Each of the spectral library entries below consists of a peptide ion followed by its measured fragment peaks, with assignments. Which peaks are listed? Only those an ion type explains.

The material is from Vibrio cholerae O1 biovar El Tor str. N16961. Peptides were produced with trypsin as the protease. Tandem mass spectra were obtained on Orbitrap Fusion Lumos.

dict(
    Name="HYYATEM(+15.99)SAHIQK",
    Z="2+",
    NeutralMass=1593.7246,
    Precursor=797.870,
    mz=[110.072, 129.102, 136.076, 242.149, 257.161, 258.144, 273.135, 275.172, 299.141, 301.130, 327.136, 388.256, 446.182, 464.192, 525.314, 535.231, 596.350, 604.246, 683.381, 724.819, 729.340, 765.317, 765.870, 788.866, 789.368, 830.417, 895.463, 959.460, 996.514, 1006.427, 1060.511, 1067.548, 1070.426, 1131.544, 1143.480, 1179.483, 1207.470, 1230.611, 1256.565, 1276.605, 1277.592, 1294.610, 1320.565, 1393.677, 1457.674],
    intensity=[530, 28, 50, 34, 97, 115, 705, 109, 56, 999, 40, 99, 268, 137, 136, 105, 44, 146, 53, 62, 34, 35, 263, 79, 86, 46, 34, 45, 102, 56, 107, 125, 111, 171, 46, 37, 74, 362, 30, 34, 29, 408, 37, 117, 102],
    annotation=["Imm-H", "y1-H2O+", "Imm-Y", "int. IQ", "y2-H2O+", "y2-NH3+", "a2+", "y2+", "int. YY-CO", "b2+", "int. YY", "y3+", "b3-H2O+", "b3+", "y4+", "b4+", "y5+", "b10++", "y6+", "b12++", "y12++", "b6+", "precursor-CH4SO++", "precursor-H2O++", "precursor-H2O++ isotope", "y7+", "y8-CH4SO+", "y8+", "y9-CH4SO+", "b9-CH4SO+", "y9+", "y10-CH4SO+", "b9+", "y10+", "b10-CH4SO+", "a10+", "b10+", "y11-CH4SO+", "b11-CH4SO+", "y11-H2O+", "y11-NH3+", "y11+", "b11+", "y12-CH4SO+", "y12+"]
)
Confidence: 99%

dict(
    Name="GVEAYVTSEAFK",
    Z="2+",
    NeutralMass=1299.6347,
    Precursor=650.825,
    mz=[102.055, 120.081, 129.103, 130.087, 136.076, 147.113, 157.097, 173.092, 173.128, 183.076, 201.087, 201.122, 207.113, 235.107, 235.143, 263.139, 286.140, 288.120, 294.182, 329.182, 357.177, 365.219, 389.165, 476.255, 494.262, 581.293, 682.341, 781.409, 944.473, 1015.511, 1126.546, 1144.553],
    intensity=[125, 131, 999, 72, 271, 151, 564, 76, 46, 53, 106, 66, 49, 55, 66, 52, 337, 53, 264, 84, 236, 159, 84, 42, 78, 224, 670, 659, 663, 405, 62, 235],
    annotation=["Imm-E", "Imm-F", "a2+", "y1-NH3+", "Imm-Y", "y1+", "b2+", "int. EA-CO", "int. VT-CO", "int. EA-H2O", "int. EA", "int. VT", "int. AY-CO", "int. AY", "int. YV-CO", "int. YV", "b3+", "int. SEA", "y2+", "a4+", "b4+", "y3+", "int. TSEA", "y4-H2O+", "y4+", "y5+", "y6+", "y7+", "y8+", "y9+", "y10-H2O+", "y10+"]
)
Confidence: 99%

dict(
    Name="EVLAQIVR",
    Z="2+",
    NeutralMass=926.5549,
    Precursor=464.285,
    mz=[101.071, 102.055, 175.120, 201.124, 211.108, 229.119, 274.188, 313.186, 324.192, 387.272, 498.308, 515.336, 586.367, 699.453],
    intensity=[69, 86, 357, 786, 107, 267, 150, 104, 253, 316, 99, 576, 992, 999],
    annotation=["Imm-Q", "a1+", "y1+", "a2+", "b2-H2O+", "b2+", "y2+", "int. LAQ", "b3-H2O+", "y3+", "y4-NH3+", "y4+", "y5+", "y6+"]
)
Confidence: 99%